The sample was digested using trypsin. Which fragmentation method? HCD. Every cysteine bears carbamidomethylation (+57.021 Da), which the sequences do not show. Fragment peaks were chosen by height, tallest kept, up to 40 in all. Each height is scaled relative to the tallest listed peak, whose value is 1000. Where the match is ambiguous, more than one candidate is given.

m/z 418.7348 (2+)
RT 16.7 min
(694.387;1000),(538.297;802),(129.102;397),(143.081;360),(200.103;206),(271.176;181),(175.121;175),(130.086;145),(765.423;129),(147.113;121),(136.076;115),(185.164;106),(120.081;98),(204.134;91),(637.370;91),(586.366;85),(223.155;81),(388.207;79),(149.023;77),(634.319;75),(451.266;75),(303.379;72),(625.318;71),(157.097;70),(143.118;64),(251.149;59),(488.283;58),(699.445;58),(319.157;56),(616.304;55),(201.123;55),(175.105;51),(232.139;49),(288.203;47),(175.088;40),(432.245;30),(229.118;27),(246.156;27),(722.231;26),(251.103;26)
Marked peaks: 129.102: internal GV-CO, 136.076: immonium Y, 143.081: b2, 157.097: internal GV, 175.121: y1, 200.103: b3, 251.103: internal SY, 271.176: y2-NH3, 288.203: y2, 451.266: y3, 538.297: y4, 637.370: y5, 694.387: y6, 765.423: y7
Match: AAGVSYLR
Match confidence: 99%
Modifications: none
Chemical formula: C37H61N11O11
Precursor mass error: -0.2 ppm
Neutral mass: 835.455 Da
Order taken from the database: none